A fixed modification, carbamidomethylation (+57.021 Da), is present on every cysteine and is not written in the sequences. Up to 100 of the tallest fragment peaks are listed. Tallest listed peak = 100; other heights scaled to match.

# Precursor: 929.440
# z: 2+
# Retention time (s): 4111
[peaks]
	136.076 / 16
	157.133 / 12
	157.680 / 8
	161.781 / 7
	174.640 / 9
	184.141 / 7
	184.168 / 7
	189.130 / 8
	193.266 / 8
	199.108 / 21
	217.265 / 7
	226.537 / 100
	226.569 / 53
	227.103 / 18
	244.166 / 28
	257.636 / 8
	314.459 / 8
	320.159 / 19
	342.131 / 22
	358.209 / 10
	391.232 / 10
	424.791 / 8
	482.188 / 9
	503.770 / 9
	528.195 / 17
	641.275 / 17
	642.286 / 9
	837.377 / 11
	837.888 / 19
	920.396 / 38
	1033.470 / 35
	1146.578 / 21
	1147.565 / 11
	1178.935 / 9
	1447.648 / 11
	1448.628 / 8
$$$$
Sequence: ALPEDGELICCELNPK [90%]
Elemental formula: C78H128N20O28S2
Calculated monoisotopic mass: 1856.8648 Da
Bond coverage: 7 of 15
Measured neutral mass: 1856.865 Da
Order not fixed by the main ion series: A1-L2, P3-E4, D5-E7, C10-L13, P15-K16
Interpreted peaks:
- a2, 157.13
- y2, 244.17
- int PED, 342.13
- y3, 358.21
- int PEDGE, 528.20
- int PEDGEL, 641.28
- y14^2+, 837.38
- y7, 920.40
- y8, 1033.47
- y9, 1146.58
- y12, 1447.65

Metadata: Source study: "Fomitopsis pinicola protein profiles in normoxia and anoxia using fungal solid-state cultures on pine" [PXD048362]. Derived from Fomitopsis pinicola. The protease used was trypsin. Instrument of acquisition: Orbitrap Exploris 480.